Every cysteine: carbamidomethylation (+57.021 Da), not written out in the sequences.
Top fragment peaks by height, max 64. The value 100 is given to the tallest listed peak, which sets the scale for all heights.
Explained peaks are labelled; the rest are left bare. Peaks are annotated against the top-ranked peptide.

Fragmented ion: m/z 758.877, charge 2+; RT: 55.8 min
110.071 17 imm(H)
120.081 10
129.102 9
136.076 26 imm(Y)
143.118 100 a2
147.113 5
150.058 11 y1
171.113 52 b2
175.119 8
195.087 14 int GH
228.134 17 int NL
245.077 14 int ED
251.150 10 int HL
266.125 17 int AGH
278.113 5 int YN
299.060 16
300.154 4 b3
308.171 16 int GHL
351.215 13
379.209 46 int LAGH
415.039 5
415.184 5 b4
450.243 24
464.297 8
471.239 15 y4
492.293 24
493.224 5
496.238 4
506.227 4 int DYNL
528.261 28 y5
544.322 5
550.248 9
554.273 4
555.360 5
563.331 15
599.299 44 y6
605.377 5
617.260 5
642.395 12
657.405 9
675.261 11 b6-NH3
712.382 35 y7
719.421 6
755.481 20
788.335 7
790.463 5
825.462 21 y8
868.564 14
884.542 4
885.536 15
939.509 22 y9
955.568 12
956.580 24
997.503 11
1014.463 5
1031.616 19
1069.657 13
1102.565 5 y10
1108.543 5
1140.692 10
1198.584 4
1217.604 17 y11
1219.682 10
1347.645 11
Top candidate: GIEDYNLLAGHLAM [very high]
Modifications: none
Calculated monoisotopic mass: 1515.7392 Da
Intensity explained: 59%
Cleavages seen: 10 of 13
Precursor neutral mass: 1515.739 Da
Residues the ladder does not order: G1-I2, H11-A13

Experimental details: The analysed material came from Homo sapiens. How were the ions fragmented? By HCD.